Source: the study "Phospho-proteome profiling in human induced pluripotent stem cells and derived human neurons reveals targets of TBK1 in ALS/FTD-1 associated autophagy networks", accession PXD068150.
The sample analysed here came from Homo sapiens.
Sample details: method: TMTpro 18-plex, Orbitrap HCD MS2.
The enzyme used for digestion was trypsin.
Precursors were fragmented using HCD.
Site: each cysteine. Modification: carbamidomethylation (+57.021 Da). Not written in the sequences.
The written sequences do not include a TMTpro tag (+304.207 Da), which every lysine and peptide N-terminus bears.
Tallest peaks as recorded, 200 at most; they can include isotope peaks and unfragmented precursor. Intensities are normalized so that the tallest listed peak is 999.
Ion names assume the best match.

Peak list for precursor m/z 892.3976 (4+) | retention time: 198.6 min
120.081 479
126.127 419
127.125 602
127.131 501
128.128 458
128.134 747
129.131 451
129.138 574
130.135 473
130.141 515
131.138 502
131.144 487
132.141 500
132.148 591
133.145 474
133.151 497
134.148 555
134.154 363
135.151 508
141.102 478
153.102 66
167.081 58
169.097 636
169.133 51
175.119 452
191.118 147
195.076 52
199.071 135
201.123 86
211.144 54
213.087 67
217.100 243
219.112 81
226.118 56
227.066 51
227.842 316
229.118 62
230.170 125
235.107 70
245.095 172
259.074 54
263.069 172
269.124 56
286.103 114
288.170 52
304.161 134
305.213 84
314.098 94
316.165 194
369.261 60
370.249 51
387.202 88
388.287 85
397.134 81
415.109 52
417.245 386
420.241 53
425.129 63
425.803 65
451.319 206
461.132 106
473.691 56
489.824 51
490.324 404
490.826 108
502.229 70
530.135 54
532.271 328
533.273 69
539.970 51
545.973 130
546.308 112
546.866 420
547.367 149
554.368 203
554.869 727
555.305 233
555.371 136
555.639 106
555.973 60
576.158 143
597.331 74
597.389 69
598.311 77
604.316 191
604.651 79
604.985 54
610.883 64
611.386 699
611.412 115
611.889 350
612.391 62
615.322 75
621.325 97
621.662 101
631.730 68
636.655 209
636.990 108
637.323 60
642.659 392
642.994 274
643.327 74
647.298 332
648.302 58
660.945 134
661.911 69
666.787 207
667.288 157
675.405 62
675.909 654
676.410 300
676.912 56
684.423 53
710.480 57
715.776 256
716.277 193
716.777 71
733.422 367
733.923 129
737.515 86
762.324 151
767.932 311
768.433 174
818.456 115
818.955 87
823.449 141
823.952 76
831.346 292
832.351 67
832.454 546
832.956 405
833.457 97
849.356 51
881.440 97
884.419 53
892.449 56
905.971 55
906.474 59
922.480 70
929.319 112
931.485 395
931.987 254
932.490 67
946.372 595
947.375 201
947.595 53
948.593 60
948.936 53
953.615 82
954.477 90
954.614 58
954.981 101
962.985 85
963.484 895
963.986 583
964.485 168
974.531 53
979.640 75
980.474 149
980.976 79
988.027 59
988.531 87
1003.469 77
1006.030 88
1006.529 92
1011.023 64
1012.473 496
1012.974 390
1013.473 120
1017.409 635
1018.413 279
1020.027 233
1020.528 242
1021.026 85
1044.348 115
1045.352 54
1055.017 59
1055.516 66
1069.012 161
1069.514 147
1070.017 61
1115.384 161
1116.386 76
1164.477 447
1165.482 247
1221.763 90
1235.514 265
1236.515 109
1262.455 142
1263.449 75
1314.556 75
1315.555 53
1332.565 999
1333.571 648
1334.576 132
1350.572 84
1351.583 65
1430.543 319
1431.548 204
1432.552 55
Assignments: 120.081 = immonium F, 126.127 = tag reporter, 127.125 = tag reporter, 127.131 = tag reporter, 128.128 = tag reporter, 128.134 = tag reporter, 129.131 = tag reporter, 129.138 = tag reporter, 130.135 = tag reporter, 130.141 = tag reporter, 131.138 = tag reporter, 131.144 = tag reporter, 132.141 = tag reporter, 132.148 = tag reporter, 133.145 = tag reporter, 133.151 = tag reporter, 134.148 = tag reporter, 134.154 = tag reporter, 135.151 = tag reporter, 141.102 = int PA-CO, 169.097 = int PA, 175.119 = y1, 191.118 = int AF-CO, 201.123 = int DL-CO, 211.144 = int LP, 219.112 = int AF, 229.118 = int DL, 263.069 = int M[Oxidation]D, 304.161 = y2, 305.213 = tag ion, 316.165 = int PAF, 369.261 = b1(2+), 387.202 = int PAFA, 417.245 = y3, 425.803 = b2(2+), 473.691 = y8-H3PO4(2+), 490.324 = b3(2+), 490.826 = b3(2+)+i, 502.229 = int PAFAD, 532.271 = y4, 533.273 = y4+i, 546.866 = b4(2+), 547.367 = b4(2+)+i, 611.386 = b5(2+), 611.889 = b5(2+)+i, 612.391 = b5(2+)+2i, 631.730 = y10(2+), 647.298 = y5, 648.302 = y5+i, 666.787 = y12-H3PO4(2+), 667.288 = y12-H3PO4(2+)+i, 675.909 = b6(2+), 676.410 = b6(2+)+i, 676.912 = b6(2+)+2i, 715.776 = y12(2+), 716.277 = y12(2+)+i, 716.777 = y12(2+)+2i, 733.422 = b7(2+), 733.923 = b7(2+)+i, 737.515 = b1, 762.324 = y6, 767.932 = b8-H3PO4(2+), 768.433 = b8-H3PO4(2+)+i, 831.346 = y7-H3PO4, 832.351 = y7-H3PO4+i, 832.454 = b9-H3PO4(2+), 832.956 = b9-H3PO4(2+)+i, 833.457 = b9-H3PO4(2+)+2i, 881.440 = b9(2+), 905.971 = b10-H3PO4(2+), 906.474 = b10-H3PO4(2+)+i, 929.319 = y7, 946.372 = y8-H3PO4, 947.375 = y8-H3PO4+i, 963.484 = b11-H3PO4(2+), 963.986 = b11-H3PO4(2+)+i, 964.485 = b11-H3PO4(2+)+2i, 979.640 = b3, 1003.469 = b11-H2O(2+), 1012.473 = b11(2+), 1012.974 = b11(2+)+i, 1013.473 = b11(2+)+2i, 1017.409 = y9-H3PO4, 1018.413 = y9-H3PO4+i, 1020.027 = b12-H3PO4(2+), 1020.528 = b12-H3PO4(2+)+i, 1021.026 = b12-H3PO4(2+)+2i, 1044.348 = y8, 1045.352 = y8+i, 1069.012 = b12(2+), 1069.514 = b12(2+)+i, 1070.017 = b12(2+)+2i, 1115.384 = y9, 1116.386 = y9+i, 1164.477 = y10-H3PO4, 1165.482 = y10-H3PO4+i, 1221.763 = b5, 1235.514 = y11-H3PO4, 1236.515 = y11-H3PO4+i, 1262.455 = y10, 1263.449 = y10+i, 1332.565 = y12-H3PO4, 1333.571 = y12-H3PO4+i, 1334.576 = y12-H3PO4+2i, 1430.543 = y12, 1431.548 = y12+i, 1432.552 = y12+2i
Interpretation: KLELEEDS[Phospho]EM[Oxidation]DLPAFADS[Phospho]DDDLER, 99%
Modified residues: phosphorylation on S8, oxidation on M10 and phosphorylation on S18
Theoretical neutral mass: 3565.5593 Da
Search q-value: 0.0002
Observed mass: 3565.561 Da
Order taken from the database: S8-E9, M10-D11, P13-A14